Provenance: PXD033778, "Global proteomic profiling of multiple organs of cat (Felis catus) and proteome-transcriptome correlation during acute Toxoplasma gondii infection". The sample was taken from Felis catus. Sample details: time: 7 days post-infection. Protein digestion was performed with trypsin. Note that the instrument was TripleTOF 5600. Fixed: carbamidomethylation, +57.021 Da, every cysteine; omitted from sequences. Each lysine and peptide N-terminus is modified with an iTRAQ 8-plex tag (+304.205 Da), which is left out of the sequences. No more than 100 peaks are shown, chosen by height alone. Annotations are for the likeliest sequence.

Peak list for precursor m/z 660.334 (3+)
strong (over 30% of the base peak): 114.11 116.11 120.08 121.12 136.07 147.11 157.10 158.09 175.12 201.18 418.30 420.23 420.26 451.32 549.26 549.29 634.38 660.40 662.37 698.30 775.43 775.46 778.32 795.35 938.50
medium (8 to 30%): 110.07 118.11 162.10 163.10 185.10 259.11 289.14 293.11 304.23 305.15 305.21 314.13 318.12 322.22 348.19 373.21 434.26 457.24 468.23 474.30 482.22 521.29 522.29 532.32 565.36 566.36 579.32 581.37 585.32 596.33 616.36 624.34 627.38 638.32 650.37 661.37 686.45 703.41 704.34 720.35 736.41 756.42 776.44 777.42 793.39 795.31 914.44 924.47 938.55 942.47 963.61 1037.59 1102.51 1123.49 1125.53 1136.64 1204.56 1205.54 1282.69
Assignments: 136.07 [Imm-Y] | 662.37 [b3] | 121.12 [reporter ion] | 698.30 [y5] | 795.35 [y6] | 114.11 [reporter ion] | 116.11 [reporter ion] | 775.46 [b4] | 634.38 [a3] | 549.29 [b2] | 158.09 [y1-17] | 778.32 [y6-17] | 1037.59 [b6] | 521.29 [a2] | 118.11 [reporter ion] | 305.21 [intact tag] | 1204.56 [y9] | 318.12 [y2-17] | 482.22 [y3]
ID: DEILYVFPSEFCR
Confidence: 0.98
Modified residues: only the fixed ones | Share of listed intensity explained: 33% | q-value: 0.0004 | Residues whose order the peaks leave open: D1-E2, Y5-V6, S9-E10, F11-R13